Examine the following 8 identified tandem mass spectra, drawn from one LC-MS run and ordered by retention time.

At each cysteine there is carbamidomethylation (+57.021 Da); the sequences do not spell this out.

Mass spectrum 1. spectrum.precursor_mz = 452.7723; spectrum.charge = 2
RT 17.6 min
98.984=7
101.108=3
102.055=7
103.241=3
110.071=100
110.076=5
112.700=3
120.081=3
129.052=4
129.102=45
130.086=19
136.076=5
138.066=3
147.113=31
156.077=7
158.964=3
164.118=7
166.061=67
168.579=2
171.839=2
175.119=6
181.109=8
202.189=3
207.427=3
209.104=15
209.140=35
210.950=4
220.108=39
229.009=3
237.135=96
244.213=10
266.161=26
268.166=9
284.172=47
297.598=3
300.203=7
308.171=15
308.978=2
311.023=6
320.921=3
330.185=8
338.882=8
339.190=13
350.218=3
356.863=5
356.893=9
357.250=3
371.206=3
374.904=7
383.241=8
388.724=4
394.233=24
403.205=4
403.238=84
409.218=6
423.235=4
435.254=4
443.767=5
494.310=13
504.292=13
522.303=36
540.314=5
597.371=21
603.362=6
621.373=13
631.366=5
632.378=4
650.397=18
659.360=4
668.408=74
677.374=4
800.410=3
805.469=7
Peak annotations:
m/z 147.113: y1
m/z 284.172: y2
m/z 383.241: y3
m/z 597.371: y5
m/z 668.408: y6
m/z 805.469: y7
m/z 403.238: y7 2+
m/z 237.135: b2
m/z 308.171: b3
m/z 409.218: b4
m/z 522.303: b5
m/z 621.373: b6
m/z 129.102: y1-H2O
m/z 130.086: y1-NH3
m/z 266.161: y2-H2O
m/z 650.397: y6-H2O
m/z 394.233: y7-H2O 2+
m/z 504.292: b5-H2O
m/z 603.362: b6-H2O
m/z 209.140: a2
m/z 494.310: a5
m/z 443.767: prec-H2O 2+
m/z 181.109: int. HA-CO
m/z 209.104: int. HA
m/z 350.218: int. LVH
m/z 423.235: int. HATL
m/z 101.108: immonium K
m/z 110.071: immonium H
Top hit: VHATLVHK
Confidence: very strong
Lower-ranked matches: n/a
Modifications: none
Formula: C41H69N13O10
Mass error: +1.1 ppm
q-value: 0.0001
Precursor neutral mass: 903.530 Da

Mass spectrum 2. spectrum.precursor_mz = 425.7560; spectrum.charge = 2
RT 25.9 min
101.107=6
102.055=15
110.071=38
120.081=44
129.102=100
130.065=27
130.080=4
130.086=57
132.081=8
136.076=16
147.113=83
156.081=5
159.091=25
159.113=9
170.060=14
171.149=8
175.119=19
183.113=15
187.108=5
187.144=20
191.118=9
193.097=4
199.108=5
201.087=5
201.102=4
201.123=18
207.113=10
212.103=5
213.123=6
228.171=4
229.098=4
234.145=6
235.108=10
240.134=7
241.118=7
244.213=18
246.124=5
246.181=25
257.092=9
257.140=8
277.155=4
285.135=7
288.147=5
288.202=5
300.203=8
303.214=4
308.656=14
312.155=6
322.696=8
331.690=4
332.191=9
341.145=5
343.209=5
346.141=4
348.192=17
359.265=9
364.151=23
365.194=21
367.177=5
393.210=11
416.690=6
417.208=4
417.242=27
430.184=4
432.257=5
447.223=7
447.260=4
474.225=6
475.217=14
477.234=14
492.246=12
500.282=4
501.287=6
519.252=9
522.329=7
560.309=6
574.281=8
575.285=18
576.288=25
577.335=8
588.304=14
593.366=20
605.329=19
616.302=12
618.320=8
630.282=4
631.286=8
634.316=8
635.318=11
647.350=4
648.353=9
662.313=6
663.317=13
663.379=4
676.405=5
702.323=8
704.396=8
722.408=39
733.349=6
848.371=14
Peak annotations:
m/z 147.113: y1
m/z 246.181: y2
m/z 359.265: y3
m/z 522.329: y4
m/z 593.366: y5
m/z 722.408: y6
m/z 492.246: b4
m/z 605.329: b5
m/z 704.396: b6
m/z 129.102: y1-H2O
m/z 130.086: y1-NH3
m/z 228.171: y2-H2O
m/z 240.134: b2-H2O
m/z 241.118: b2-NH3
m/z 312.155: b3-NH3
m/z 475.217: b4-NH3
m/z 588.304: b5-NH3
m/z 101.107: a1
m/z 577.335: a5
m/z 676.405: a6
m/z 417.242: prec-NH3 2+
m/z 346.141: int. EAY-H2O
m/z 348.192: int. AYL
m/z 364.151: int. EAY
m/z 447.260: int. AYLV
m/z 477.234: int. EAYL
m/z 102.055: immonium E
m/z 136.076: immonium Y
Top hit: KEAYLVK
Confidence: very strong
Lower-ranked matches: n/a
Modifications: none
Formula: C40H67N9O11
Mass error: +1.7 ppm
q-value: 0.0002
Precursor neutral mass: 849.497 Da

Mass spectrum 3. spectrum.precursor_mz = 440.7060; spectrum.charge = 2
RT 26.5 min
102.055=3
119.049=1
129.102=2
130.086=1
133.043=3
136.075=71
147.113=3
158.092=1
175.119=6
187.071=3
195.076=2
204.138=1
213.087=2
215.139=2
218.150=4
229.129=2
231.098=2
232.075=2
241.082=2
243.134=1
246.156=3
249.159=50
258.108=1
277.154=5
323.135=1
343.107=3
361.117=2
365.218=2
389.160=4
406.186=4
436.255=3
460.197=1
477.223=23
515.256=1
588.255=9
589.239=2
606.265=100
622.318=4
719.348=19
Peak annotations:
m/z 147.113: y1
m/z 218.150: y2
m/z 365.218: y3
m/z 436.255: y4
m/z 622.318: y6
m/z 129.102: y1-H2O
m/z 130.086: y1-NH3
m/z 241.082: b2-H2O
m/z 102.055: a1
m/z 231.098: a2
Top hit: EEGEAFAK
Confidence: strong
Lower-ranked matches: n/a
Modifications: none
Formula: C38H57N9O15
Mass error: +0.0 ppm
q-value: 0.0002
Precursor neutral mass: 879.397 Da

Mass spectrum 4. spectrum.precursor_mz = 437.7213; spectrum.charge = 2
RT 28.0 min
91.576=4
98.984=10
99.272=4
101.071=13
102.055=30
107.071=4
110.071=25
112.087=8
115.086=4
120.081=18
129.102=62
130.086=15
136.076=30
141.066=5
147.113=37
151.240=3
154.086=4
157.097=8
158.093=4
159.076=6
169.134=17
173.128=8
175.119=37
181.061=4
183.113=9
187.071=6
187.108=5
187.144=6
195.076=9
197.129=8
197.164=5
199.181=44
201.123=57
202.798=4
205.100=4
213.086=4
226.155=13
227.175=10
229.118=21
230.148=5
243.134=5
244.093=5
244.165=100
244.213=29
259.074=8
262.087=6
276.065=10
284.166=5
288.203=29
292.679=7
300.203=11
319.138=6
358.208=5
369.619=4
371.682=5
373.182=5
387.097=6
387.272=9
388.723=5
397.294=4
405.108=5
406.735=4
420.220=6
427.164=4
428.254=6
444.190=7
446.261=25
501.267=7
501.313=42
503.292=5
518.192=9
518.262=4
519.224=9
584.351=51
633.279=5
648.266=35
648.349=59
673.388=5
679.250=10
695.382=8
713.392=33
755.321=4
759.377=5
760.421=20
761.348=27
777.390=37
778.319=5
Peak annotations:
m/z 147.113: y1
m/z 244.165: y2
m/z 519.224: y4
m/z 648.266: y5
m/z 761.348: y6
m/z 227.175: b2
m/z 129.102: y1-H2O
m/z 130.086: y1-NH3
m/z 226.155: y2-H2O
m/z 199.181: a2
m/z 387.097: int. ECD-H2O
m/z 405.108: int. ECD
m/z 518.192: int. LECD
m/z 102.055: immonium E
Top hit: ILECDPK
Confidence: very strong
Lower-ranked matches: n/a
Modifications: only the fixed ones
Formula: C37H63N9O13S
Mass error: +1.6 ppm
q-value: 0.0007
Precursor neutral mass: 873.428 Da

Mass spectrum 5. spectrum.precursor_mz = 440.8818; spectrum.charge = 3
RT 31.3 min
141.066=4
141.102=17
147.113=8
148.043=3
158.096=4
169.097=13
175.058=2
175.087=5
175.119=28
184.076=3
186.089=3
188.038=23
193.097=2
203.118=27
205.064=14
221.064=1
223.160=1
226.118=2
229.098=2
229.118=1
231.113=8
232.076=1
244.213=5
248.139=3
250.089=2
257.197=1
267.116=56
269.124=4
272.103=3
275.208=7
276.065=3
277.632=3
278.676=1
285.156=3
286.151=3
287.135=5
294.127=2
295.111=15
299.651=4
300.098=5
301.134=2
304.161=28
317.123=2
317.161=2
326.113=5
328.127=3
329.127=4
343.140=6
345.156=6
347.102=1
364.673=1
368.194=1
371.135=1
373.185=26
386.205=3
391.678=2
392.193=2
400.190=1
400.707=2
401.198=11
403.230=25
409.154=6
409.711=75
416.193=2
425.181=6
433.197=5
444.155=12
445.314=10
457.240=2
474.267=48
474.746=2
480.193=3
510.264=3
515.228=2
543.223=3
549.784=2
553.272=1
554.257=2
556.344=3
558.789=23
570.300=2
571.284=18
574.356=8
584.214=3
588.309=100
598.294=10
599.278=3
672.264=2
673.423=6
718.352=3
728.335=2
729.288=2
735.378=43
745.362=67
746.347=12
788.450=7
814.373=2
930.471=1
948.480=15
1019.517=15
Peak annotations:
m/z 147.113: y1
m/z 275.208: y2
m/z 445.314: y4
m/z 223.160: y4 2+
m/z 574.356: y5
m/z 673.423: y6
m/z 788.450: y7
m/z 948.480: y8
m/z 474.746: y8 2+
m/z 1019.517: y9
m/z 510.264: y9 2+
m/z 558.789: y10 2+
m/z 205.064: b2
m/z 257.197: y2-H2O
m/z 556.344: y5-H2O
m/z 278.676: y5-H2O 2+
m/z 930.471: y8-H2O
m/z 549.784: y10-H2O 2+
m/z 141.066: b2-CH4SO
m/z 584.214: b6-CH4SO
Top hit: GM[+15.9949]PACDVEGLKK
Confidence: strong
Lower-ranked matches: n/a
Modifications: oxidation on M2
Formula: C54H93N15O19S2
Mass error: +1.7 ppm
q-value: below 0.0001
Precursor neutral mass: 1319.624 Da
Another precursor seems to contribute: M[+15.9949]FNAVER [z=2] - y1 175.119, b2 295.111, y2 304.161, y3 403.230, b3 409.154, y4 474.267, b4 480.193, y5 588.309, y6 735.378

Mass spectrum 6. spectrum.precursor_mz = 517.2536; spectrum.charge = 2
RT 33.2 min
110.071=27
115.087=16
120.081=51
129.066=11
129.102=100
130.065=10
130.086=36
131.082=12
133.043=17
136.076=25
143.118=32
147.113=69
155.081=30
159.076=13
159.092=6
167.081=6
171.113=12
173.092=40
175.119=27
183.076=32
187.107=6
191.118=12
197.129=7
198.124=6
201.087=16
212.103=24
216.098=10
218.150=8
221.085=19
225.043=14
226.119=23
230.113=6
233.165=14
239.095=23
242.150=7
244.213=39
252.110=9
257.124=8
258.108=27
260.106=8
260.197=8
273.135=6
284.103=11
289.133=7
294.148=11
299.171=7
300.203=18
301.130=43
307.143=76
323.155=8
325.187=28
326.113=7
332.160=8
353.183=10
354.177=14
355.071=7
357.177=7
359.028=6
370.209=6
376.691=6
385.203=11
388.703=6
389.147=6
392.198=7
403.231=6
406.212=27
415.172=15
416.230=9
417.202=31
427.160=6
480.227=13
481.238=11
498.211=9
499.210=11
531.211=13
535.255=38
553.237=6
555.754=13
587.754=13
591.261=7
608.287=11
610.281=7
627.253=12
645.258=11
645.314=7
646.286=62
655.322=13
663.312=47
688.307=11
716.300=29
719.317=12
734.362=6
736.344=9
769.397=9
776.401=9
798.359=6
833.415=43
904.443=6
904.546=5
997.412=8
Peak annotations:
m/z 147.113: y1
m/z 307.143: y2
m/z 406.212: y3
m/z 535.255: y4
m/z 663.312: y5
m/z 332.160: y5 2+
m/z 776.401: y6
m/z 388.703: y6 2+
m/z 833.415: y7
m/z 201.087: b2
m/z 258.108: b3
m/z 129.102: y1-H2O
m/z 130.086: y1-NH3
m/z 289.133: y2-H2O
m/z 646.286: y5-NH3
m/z 323.155: y5-H2O 2+
m/z 183.076: b2-H2O
m/z 353.183: b4-H2O
m/z 481.238: b5-H2O
m/z 610.281: b6-H2O
m/z 173.092: a2
m/z 230.113: a3
m/z 242.150: int. AGL
m/z 299.171: int. GLQ
m/z 357.177: int. QEV
m/z 370.209: int. AGLQ
m/z 389.147: int. EVC
m/z 133.043: immonium C(cam)
Top hit: EAGLQEVCK
Confidence: very strong
Lower-ranked matches: n/a
Modifications: only the fixed ones
Formula: C42H72N12O16S
Mass error: +1.6 ppm
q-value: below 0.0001
Precursor neutral mass: 1032.493 Da
Another precursor seems to contribute: YHNTEAPQQWM[+15.9949]K [z=3] - y2 294.148, b2 301.130, b3 415.172, y3 480.227, y4 608.287, b5 645.258, b6 716.300, y5 736.344

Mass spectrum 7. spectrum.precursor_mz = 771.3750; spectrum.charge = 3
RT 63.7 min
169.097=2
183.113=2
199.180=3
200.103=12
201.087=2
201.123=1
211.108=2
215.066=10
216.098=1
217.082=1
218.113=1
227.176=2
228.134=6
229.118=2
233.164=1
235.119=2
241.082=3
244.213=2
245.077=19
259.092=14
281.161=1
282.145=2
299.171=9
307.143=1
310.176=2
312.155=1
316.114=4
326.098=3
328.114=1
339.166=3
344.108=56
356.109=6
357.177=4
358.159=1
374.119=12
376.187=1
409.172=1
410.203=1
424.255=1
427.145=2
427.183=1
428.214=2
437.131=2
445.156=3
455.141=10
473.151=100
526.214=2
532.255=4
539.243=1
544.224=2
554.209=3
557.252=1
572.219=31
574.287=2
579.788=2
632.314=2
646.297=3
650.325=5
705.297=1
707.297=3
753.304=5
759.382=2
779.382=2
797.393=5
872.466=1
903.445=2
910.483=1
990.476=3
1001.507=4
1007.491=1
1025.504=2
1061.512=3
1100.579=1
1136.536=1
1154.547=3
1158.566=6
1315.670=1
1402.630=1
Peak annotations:
m/z 310.176: y2
m/z 574.287: y4
m/z 903.445: y7
m/z 990.476: y8
m/z 1061.512: y9
m/z 1158.566: y10
m/z 579.788: y10 2+
m/z 1402.630: y12
m/z 235.119: b2
m/z 650.325: b6
m/z 797.393: b7
m/z 910.483: b8
m/z 1025.504: b9
m/z 1154.547: b10
m/z 632.314: b6-H2O
m/z 779.382: b7-H2O
m/z 1007.491: b9-H2O
m/z 1136.536: b10-H2O
Top hit: HPNTTVFIDEPASSELTYYK
Confidence: strong
Lower-ranked matches: n/a
Modifications: none
Formula: C105H154N24O35
Mass error: +1.0 ppm
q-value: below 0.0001
Precursor neutral mass: 2311.103 Da
Another precursor seems to contribute: LINTVELINPQCK [z=2] - b2 227.176, y2 307.143, y4 532.255, y5 646.297, y6 759.382, y7 872.466, y8 1001.507, y9 1100.579, y11 1315.670

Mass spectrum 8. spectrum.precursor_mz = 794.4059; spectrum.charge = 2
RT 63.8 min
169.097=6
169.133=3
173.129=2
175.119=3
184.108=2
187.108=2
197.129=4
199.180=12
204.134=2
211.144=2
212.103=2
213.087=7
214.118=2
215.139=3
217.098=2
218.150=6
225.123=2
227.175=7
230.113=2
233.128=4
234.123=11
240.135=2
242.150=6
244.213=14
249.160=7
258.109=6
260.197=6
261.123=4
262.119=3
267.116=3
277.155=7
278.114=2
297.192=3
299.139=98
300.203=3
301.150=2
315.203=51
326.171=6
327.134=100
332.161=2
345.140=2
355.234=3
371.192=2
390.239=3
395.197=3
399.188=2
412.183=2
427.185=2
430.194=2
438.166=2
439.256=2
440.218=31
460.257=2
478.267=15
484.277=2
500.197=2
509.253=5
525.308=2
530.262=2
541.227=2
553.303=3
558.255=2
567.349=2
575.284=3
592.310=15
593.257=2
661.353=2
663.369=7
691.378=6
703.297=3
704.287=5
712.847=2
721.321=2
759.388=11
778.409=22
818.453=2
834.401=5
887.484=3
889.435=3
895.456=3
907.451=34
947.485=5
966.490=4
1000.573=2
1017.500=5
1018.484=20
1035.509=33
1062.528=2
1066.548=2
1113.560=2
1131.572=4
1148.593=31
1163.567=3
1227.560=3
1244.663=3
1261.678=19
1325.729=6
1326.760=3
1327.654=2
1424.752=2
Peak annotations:
m/z 218.150: y2
m/z 315.203: y3
m/z 478.267: y4
m/z 592.310: y5
m/z 691.378: y6
m/z 778.409: y7
m/z 907.451: y8
m/z 1035.509: y9
m/z 1148.593: y10
m/z 1261.678: y11
m/z 1424.752: y12
m/z 327.134: b2
m/z 440.218: b3
m/z 553.303: b4
m/z 297.192: y3-H2O
m/z 460.257: y4-H2O
m/z 575.284: y5-NH3
m/z 889.435: y8-H2O
m/z 1017.500: y9-H2O
m/z 1018.484: y9-NH3
m/z 509.253: y9-H2O 2+
m/z 1131.572: y10-NH3
m/z 1244.663: y11-NH3
m/z 299.139: a2
m/z 525.308: a4
m/z 169.097: int. PA
m/z 187.108: int. SV
m/z 199.180: int. LL-CO
m/z 214.118: int. VN
m/z 227.175: int. LL
m/z 230.113: int. QE-CO
m/z 233.128: int. YP-CO
m/z 242.150: int. LQ
m/z 249.160: int. YL-CO
m/z 258.109: int. QE
m/z 261.123: int. YP
m/z 277.155: int. YL
m/z 278.114: int. NY
m/z 301.150: int. SVN
m/z 332.161: int. YPA
m/z 345.140: int. QES
m/z 355.234: int. LLQ
m/z 371.192: int. LQE
m/z 390.239: int. YLL
m/z 430.194: int. ESVN
m/z 484.277: int. LLQE
Top hit: YYLLQESVNYPAK
Confidence: very strong
Lower-ranked matches: n/a
Modifications: none
Formula: C75H110N16O22
Mass error: -0.5 ppm
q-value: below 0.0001
Precursor neutral mass: 1586.797 Da
Another precursor seems to contribute: ETENFASFESQIGK [z=2] - y2 204.134, y6 661.353, y8 895.456, y9 966.490, y10 1113.560

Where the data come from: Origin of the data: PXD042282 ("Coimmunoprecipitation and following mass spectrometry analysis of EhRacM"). In terms of species, the sample is from Entamoeba histolytica HM-1:IMSS. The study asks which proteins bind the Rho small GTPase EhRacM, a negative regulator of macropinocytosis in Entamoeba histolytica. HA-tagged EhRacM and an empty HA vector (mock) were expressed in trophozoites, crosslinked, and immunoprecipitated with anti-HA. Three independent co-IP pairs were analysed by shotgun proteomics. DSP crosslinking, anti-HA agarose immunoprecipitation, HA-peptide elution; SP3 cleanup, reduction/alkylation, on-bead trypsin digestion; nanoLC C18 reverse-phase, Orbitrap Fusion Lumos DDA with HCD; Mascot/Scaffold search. Conditions of this sample: strain: HM-1:IMSS; material: trophozoites; genotype: HA-EhRacM overexpression; treatment: DSP crosslinking; medium: BIS medium; extract: anti-HA co-immunoprecipitation eluate. Protein cleavage by trypsin. Which instrument? Orbitrap Fusion Lumos.